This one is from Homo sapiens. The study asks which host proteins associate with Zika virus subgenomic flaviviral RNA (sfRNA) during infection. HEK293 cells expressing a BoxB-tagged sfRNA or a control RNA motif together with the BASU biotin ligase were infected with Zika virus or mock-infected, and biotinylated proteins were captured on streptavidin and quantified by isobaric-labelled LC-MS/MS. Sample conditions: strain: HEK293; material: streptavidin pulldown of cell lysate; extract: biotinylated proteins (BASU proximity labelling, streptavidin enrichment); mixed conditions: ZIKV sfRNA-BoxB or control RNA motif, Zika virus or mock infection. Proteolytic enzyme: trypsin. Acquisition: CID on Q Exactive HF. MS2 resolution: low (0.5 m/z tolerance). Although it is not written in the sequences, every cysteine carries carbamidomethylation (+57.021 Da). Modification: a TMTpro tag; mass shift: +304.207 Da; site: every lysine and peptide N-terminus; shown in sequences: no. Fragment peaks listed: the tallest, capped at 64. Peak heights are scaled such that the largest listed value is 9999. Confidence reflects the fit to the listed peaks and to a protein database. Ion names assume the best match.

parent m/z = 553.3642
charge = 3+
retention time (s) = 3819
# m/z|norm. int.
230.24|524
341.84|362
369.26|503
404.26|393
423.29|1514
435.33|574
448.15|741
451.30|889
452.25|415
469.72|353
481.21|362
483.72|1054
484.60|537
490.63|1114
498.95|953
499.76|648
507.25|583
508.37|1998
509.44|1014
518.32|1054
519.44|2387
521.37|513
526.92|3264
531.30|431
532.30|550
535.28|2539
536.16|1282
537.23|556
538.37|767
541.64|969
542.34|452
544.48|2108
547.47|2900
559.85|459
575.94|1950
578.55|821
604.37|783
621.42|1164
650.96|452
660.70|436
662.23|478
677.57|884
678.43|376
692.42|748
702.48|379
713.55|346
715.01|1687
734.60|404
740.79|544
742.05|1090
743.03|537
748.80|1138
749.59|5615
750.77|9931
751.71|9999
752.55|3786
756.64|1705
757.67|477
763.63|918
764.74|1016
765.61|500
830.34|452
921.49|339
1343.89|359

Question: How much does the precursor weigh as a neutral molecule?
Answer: The calculation (m/z − 1.00728) × 3 returns 1657.071 Da.

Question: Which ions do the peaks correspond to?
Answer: 451.30 y1 +K; 508.37 y2 +G; 621.42 y3 +L; 692.42 y4 +A; 763.63 y5 +A; 921.49 y7 +GT; 369.26 b1 2+ +K; 483.72 b4 2+ +GTA; 519.44 b5 2+ +A; 575.94 b6 2+ +L; 547.47 p-H2O 3+

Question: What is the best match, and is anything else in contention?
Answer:
1. KGTAALGK [very high, 99%]

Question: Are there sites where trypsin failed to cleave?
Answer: 1 missed: after K1.

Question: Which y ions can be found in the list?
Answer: y1, y2, y3, y4, y5 and y7.

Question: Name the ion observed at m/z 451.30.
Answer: The peak at m/z 451.30 belongs to y1, i.e. the last residue (K), charge 1+.

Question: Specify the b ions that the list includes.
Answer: b1, b4, b5 and b6.